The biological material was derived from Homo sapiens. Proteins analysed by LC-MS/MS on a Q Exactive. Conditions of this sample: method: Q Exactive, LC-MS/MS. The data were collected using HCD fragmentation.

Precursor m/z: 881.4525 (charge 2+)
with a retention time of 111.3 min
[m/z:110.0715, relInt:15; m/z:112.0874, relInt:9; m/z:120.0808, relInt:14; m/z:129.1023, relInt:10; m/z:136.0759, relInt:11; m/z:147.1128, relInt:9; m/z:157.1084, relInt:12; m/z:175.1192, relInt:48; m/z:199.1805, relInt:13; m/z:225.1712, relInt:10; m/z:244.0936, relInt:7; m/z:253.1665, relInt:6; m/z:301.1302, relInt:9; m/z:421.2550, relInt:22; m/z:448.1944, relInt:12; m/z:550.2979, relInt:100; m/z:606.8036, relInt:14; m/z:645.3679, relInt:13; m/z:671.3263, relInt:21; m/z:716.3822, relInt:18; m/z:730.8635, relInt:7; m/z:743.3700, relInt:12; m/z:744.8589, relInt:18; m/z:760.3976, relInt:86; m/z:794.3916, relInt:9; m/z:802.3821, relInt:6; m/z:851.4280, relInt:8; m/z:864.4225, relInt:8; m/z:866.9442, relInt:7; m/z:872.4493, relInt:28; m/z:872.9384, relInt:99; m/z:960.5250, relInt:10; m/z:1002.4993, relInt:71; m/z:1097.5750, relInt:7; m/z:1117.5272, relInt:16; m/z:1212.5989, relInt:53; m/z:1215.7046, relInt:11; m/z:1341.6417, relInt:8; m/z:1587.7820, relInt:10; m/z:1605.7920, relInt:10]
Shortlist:
* RLFVEDSIHDEFVR	0.99
Mods: none
Theoretical neutral mass: 1760.8846 Da
Explained intensity: 83%
Precursor neutral mass: 1760.890 Da
What each peak is:
[m/z:110.0715, relInt:15, ann:imm(H); m/z:112.0874, relInt:9, ann:imm(R-NH3); m/z:120.0808, relInt:14, ann:imm(F); m/z:129.1023, relInt:10, ann:unassigned; m/z:136.0759, relInt:11, ann:unassigned; m/z:147.1128, relInt:9, ann:unassigned; m/z:157.1084, relInt:12, ann:y1-H2O; m/z:175.1192, relInt:48, ann:y1; m/z:199.1805, relInt:13, ann:unassigned; m/z:225.1712, relInt:10, ann:unassigned; m/z:244.0936, relInt:7, ann:unassigned; m/z:253.1665, relInt:6, ann:b2-NH3; m/z:301.1302, relInt:9, ann:unassigned; m/z:421.2550, relInt:22, ann:y3; m/z:448.1944, relInt:12, ann:unassigned; m/z:550.2979, relInt:100, ann:y4; m/z:606.8036, relInt:14, ann:b10(2+); m/z:645.3679, relInt:13, ann:b5; m/z:671.3263, relInt:21, ann:b11(2+); m/z:716.3822, relInt:18, ann:unassigned; m/z:730.8635, relInt:7, ann:unassigned; m/z:743.3700, relInt:12, ann:b6-NH3; m/z:744.8589, relInt:18, ann:b12(2+); m/z:760.3976, relInt:86, ann:b6; m/z:794.3916, relInt:9, ann:b13(2+); m/z:802.3821, relInt:6, ann:y6; m/z:851.4280, relInt:8, ann:unassigned; m/z:864.4225, relInt:8, ann:unassigned; m/z:866.9442, relInt:7, ann:unassigned; m/z:872.4493, relInt:28, ann:prec-H2O(2+); m/z:872.9384, relInt:99, ann:prec-NH3(2+); m/z:960.5250, relInt:10, ann:unassigned; m/z:1002.4993, relInt:71, ann:y8; m/z:1097.5750, relInt:7, ann:b9; m/z:1117.5272, relInt:16, ann:y9; m/z:1212.5989, relInt:53, ann:b10; m/z:1215.7046, relInt:11, ann:unassigned; m/z:1341.6417, relInt:8, ann:b11; m/z:1587.7820, relInt:10, ann:b13; m/z:1605.7920, relInt:10, ann:y13]